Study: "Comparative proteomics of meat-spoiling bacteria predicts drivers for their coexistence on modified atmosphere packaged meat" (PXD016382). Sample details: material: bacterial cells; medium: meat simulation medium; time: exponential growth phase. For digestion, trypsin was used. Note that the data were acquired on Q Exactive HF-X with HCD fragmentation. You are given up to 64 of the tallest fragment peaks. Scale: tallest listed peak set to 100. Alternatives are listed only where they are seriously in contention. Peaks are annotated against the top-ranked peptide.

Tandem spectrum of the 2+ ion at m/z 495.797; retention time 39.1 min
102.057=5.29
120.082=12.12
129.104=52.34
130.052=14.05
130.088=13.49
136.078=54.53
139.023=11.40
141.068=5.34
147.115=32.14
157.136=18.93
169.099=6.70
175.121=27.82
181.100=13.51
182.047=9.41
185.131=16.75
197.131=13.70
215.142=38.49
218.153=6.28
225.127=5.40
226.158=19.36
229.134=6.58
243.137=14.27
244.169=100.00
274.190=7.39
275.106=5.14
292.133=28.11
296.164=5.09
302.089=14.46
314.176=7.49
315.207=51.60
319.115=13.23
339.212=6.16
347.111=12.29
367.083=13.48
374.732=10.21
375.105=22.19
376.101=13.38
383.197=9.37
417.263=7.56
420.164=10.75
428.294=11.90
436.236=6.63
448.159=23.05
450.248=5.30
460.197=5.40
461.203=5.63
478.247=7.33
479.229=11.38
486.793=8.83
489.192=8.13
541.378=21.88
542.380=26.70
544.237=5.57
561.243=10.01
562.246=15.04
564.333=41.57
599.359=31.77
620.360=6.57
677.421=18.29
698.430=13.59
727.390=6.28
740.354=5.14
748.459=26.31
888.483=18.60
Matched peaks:
  102.06 a1
  120.08 imm. F
  129.10 y1-H2O
  130.09 y1-NH3
  147.12 y1
  215.14 a2
  225.13 b2-H2O
  243.14 b2
  296.16 b3-H2O
  314.18 b3
  339.21 y5++
  374.73 y6++
  417.26 y3
  486.79 prec-H2O++
  564.33 y4
  677.42 y5
  748.46 y6
Suggested sequence: ELAIFNRK
Certainty: 99%
Other candidates: nothing close
Modifications: none; Share of listed intensity explained: 28%; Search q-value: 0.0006; Protein match: Shikimate dehydrogenase (NADP(+)) (aroE, A0A7Z8G3W0); Location: 152-159; Measured neutral mass: 989.579 Da; Residues whose order the peaks leave open: E1-L2, N6-R7